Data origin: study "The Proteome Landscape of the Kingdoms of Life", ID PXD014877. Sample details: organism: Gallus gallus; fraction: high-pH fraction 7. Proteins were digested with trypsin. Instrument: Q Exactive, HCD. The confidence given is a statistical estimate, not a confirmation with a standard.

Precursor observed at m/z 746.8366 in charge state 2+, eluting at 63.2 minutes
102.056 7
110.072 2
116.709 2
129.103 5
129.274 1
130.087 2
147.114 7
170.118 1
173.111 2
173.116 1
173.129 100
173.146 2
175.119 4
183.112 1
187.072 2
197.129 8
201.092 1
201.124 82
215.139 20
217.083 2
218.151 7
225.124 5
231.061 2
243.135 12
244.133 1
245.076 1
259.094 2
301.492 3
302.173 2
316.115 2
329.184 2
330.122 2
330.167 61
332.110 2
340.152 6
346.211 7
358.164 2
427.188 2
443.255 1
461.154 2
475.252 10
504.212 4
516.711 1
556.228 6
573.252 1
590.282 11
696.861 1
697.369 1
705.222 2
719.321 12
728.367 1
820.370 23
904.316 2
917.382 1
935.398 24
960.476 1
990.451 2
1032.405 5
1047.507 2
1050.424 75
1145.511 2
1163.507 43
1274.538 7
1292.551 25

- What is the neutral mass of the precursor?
  1491.659 Da; that is (m/z − 1.00728) times 2.

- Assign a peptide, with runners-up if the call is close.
  SLEIDDTEDEQAK - confident

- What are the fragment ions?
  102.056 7 imm E
110.072 2 unknown
116.709 2 unknown
129.103 5 y1-H2O+
129.274 1 unknown
130.087 2 y1-NH3+
147.114 7 y1+
170.118 1 unknown
173.111 2 unknown
173.116 1 unknown
173.129 100 a2+
173.146 2 unknown
175.119 4 unknown
183.112 1 b2-H2O+
187.072 2 unknown
197.129 8 unknown
201.092 1 unknown
201.124 82 b2+
215.139 20 internal-LE-CO
217.083 2 internal-DT
218.151 7 y2+
225.124 5 internal-LE-H2O
231.061 2 internal-DD
243.135 12 internal-LE
244.133 1 unknown
245.076 1 internal-ED
259.094 2 unknown
301.492 3 unknown
302.173 2 a3+
316.115 2 unknown
329.184 2 y3-NH3+
330.122 2 unknown
330.167 61 b3+
332.110 2 internal-DDT
340.152 6 internal-EID-H2O
346.211 7 y3+
358.164 2 internal-EID
427.188 2 unknown
443.255 1 b4+
461.154 2 internal-DDTE
475.252 10 y4+
504.212 4 unknown
516.711 1 y9-H2O++
556.228 6 unknown
573.252 1 y5-NH3+
590.282 11 y5+
696.861 1 unknown
697.369 1 unknown
705.222 2 unknown
719.321 12 y6+
728.367 1 unknown
820.370 23 y7+
904.316 2 unknown
917.382 1 y8-H2O+
935.398 24 y8+
960.476 1 unknown
990.451 2 unknown
1032.405 5 y9-H2O+
1047.507 2 unknown
1050.424 75 y9+
1145.511 2 unknown
1163.507 43 y10+
1274.538 7 y11-H2O+
1292.551 25 y11+

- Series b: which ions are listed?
  b2, b3 and b4.